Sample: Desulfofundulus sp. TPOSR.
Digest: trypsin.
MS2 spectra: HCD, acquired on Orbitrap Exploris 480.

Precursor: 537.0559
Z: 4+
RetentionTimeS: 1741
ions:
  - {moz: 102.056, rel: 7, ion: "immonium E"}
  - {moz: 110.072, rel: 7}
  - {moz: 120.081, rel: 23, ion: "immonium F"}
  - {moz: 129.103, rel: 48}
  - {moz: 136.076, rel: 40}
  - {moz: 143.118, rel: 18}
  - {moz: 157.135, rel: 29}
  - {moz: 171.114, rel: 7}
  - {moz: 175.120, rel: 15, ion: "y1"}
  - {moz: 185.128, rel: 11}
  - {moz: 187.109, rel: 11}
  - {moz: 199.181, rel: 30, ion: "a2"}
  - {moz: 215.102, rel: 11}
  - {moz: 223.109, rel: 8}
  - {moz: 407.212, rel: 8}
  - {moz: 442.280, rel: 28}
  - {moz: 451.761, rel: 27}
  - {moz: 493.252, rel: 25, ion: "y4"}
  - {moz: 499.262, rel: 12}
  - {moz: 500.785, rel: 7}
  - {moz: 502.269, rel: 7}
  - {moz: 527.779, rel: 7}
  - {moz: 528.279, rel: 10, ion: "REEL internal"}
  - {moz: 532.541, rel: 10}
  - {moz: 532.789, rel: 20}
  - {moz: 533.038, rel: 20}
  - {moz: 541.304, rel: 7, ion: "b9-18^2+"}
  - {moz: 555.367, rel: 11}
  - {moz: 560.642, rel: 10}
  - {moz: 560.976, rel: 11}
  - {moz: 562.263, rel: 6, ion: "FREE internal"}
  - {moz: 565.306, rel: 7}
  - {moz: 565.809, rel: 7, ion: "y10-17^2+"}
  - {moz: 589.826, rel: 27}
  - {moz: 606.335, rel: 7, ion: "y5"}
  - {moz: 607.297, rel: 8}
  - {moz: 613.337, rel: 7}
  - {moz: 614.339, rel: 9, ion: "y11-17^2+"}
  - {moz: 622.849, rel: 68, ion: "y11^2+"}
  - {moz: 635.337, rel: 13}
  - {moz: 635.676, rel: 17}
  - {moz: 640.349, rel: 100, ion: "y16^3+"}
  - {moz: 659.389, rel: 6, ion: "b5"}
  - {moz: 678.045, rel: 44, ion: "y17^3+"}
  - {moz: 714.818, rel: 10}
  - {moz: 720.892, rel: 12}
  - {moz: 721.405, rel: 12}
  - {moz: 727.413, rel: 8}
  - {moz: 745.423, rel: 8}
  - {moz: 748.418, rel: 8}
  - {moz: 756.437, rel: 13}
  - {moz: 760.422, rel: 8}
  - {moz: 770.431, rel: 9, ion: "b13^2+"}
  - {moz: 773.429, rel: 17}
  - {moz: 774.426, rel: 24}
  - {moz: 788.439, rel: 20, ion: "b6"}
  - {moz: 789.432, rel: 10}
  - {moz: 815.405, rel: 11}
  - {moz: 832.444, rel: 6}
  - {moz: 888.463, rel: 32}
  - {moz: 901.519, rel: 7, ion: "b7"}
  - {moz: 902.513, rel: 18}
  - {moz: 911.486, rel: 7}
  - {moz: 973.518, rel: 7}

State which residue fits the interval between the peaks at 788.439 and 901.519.
The separation is 113.080, consistent with leucine or isoleucine (L/I) at residue mass 113.084.

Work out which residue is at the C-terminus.
Arginine [R].

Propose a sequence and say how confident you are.
1. LIFREELPTRGQVLFNGR (prob. 99%)

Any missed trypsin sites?
Yes, 2: after R4 and R10.

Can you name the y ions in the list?
y1, y4, y5, y11, y16 and y17.